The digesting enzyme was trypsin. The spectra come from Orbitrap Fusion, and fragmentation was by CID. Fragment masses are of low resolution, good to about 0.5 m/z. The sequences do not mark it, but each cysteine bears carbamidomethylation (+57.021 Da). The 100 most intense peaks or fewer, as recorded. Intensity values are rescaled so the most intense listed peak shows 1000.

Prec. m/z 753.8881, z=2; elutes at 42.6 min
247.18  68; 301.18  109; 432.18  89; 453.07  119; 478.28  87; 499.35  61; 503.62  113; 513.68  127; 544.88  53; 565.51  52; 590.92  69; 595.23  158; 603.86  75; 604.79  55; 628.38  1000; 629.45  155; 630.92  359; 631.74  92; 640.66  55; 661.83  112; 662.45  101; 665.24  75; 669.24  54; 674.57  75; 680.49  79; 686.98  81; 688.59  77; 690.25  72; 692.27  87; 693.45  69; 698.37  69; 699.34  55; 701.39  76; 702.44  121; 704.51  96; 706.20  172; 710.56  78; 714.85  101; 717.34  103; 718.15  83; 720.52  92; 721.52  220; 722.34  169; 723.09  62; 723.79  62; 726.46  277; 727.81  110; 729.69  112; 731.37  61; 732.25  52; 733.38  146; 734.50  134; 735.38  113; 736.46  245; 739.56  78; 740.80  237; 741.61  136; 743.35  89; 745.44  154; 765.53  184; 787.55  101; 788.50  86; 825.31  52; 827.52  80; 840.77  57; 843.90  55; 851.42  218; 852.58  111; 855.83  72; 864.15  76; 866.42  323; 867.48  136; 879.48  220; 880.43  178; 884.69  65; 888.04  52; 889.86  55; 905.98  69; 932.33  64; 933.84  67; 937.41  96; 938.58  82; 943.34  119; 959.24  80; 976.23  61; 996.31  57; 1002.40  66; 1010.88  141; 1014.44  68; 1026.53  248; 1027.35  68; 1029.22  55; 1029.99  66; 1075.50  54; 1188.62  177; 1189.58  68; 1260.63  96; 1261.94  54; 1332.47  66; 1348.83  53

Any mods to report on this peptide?
No, nothing to report.

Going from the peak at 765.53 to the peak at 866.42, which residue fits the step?
Spacing 100.89 -> threonine (T), residue mass 101.05.

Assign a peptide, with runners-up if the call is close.
VFAYCTHPVLSGR - confident, 99%

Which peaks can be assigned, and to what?
- b2, 247.18
- y3-H2O or b3-NH3, 301.18
- y4, 432.18
- y9^2, 513.68
- y6, 628.38
- y6 13C, 629.45
- y11^2, 630.92
- y12^2, 704.51
- y7, 765.53
- a7, 851.42
- y8, 866.42
- y8 13C, 867.48
- b7, 879.48
- y9, 1026.53
- y9 13C, 1027.35
- b9, 1075.50
- b10, 1188.62
- y11, 1260.63

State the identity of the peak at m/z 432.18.
m/z 432.18 corresponds to y4, i.e. the last 4 residues (LSGR), charge 1+.

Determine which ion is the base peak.
m/z 628.38 is assigned as y6, that is, the last 6 residues (PVLSGR), charge 1+.